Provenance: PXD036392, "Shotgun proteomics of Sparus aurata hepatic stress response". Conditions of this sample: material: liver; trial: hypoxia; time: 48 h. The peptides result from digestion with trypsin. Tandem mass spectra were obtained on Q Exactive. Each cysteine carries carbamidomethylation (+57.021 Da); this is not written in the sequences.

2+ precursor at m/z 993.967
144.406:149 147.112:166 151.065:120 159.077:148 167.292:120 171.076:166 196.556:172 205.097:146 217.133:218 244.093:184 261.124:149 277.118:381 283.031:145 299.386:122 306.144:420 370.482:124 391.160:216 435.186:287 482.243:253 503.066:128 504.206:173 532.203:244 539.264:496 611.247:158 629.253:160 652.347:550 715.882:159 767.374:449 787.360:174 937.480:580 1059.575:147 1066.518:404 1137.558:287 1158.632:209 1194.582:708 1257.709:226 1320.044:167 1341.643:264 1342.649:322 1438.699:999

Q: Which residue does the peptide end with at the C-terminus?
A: Residue: lysine (K).

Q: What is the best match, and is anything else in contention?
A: TGFENPFGAEGLDLGGFMK (very strong, 99%)

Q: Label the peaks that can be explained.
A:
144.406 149 none
147.112 166 y(1)
151.065 120 none
159.077 148 b(2)
167.292 120 none
171.076 166 none
196.556 172 none
205.097 146 internal GF
217.133 218 none
244.093 184 internal EN
261.124 149 y(2)-17
277.118 381 internal FE
283.031 145 none
299.386 122 none
306.144 420 b(3)
370.482 124 none
391.160 216 internal FEN
435.186 287 b(4)
482.243 253 y(4)
503.066 128 none
504.206 173 none
532.203 244 b(5)-17
539.264 496 y(5)
611.247 158 none
629.253 160 b(6)-17
652.347 550 y(6)
715.882 159 none
767.374 449 y(7)
787.360 174 none
937.480 580 y(9)
1059.575 147 none
1066.518 404 y(10)
1137.558 287 y(11)
1158.632 209 none
1194.582 708 y(12)
1257.709 226 none
1320.044 167 none
1341.643 264 y(13)
1342.649 322 y(13) M+1
1438.699 999 y(14)

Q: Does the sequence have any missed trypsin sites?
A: The peptide contains none.